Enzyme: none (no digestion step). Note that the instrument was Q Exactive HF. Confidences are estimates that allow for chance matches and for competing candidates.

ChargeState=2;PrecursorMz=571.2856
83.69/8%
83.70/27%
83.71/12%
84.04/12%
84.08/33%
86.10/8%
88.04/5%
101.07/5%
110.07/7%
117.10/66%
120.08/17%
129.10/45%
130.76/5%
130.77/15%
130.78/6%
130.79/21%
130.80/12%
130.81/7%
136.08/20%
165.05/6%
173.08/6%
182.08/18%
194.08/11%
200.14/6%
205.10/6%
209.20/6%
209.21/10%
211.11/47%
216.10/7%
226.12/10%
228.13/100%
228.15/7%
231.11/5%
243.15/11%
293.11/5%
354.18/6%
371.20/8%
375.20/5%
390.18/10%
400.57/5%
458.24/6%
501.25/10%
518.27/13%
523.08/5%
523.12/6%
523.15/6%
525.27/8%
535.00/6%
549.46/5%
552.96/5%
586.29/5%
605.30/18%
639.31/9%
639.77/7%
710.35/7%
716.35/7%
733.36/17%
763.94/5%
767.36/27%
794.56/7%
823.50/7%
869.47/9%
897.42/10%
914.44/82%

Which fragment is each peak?
182.08,y1
525.27,y4
639.31,y5
710.35,y6
767.36,y7
914.44,y8
228.13,b2
375.20,b3
293.11,y2-NH3
897.42,y8-NH3
211.11,b2-NH3
200.14,a2
371.20,internal GANK
390.18,internal FGAN
458.24,internal NKSQ
84.04,Q-NH3 immonium
84.08,K-NH3 immonium
101.07,Q immonium
120.08,F immonium
136.08,Y immonium

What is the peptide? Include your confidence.
VQFGANKSQY
P(correct): 99%
Also possible: none close